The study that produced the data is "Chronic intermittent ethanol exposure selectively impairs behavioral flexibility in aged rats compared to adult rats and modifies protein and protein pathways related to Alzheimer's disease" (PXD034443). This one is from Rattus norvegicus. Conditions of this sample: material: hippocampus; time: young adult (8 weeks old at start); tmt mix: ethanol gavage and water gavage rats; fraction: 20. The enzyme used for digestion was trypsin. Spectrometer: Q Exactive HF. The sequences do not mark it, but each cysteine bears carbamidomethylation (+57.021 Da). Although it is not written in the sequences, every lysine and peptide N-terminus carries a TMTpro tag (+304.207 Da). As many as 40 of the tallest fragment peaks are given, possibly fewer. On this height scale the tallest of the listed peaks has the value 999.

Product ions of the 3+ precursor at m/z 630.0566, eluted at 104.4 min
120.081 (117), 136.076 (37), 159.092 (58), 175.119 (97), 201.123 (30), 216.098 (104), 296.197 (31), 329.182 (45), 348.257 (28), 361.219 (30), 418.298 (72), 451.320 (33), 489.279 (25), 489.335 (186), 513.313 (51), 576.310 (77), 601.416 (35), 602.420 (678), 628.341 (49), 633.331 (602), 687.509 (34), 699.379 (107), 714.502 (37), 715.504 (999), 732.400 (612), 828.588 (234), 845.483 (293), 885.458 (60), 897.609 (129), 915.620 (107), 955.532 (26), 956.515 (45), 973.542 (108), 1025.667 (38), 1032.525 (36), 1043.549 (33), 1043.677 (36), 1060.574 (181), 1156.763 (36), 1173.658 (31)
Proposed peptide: LALLLSQLVGSQSVR
Probability: 99%
Competing matches: -
Formula: C78[13C]7H151N21[15N]2O24
Calculated monoisotopic mass: 1887.1478 Da
Precursor mass error: +0.1 ppm
Intensity explained: 88%
Bonds covered: 13 of 14
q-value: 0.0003
Neutral mass: 1887.148 Da
Stretches of unproven order: S13-V14
Identified fragments: 175.119 = y1, 361.219 = y3, 489.279 = y4, 576.310 = y5, 633.331 = y6, 732.400 = y7, 845.483 = y8, 973.542 = y9, 1060.574 = y10, 1173.658 = y11, 418.298 = b1, 489.335 = b2, 602.420 = b3, 715.504 = b4, 828.588 = b5, 915.620 = b6, 1043.677 = b7, 1156.763 = b8, 955.532 = y9-H2O, 956.515 = y9-NH3, 1043.549 = y10-NH3, 897.609 = b6-H2O, 1025.667 = b7-H2O, 687.509 = a4, 201.123 = int(LS), 216.098 = int(SQ), 329.182 = int(LSQ)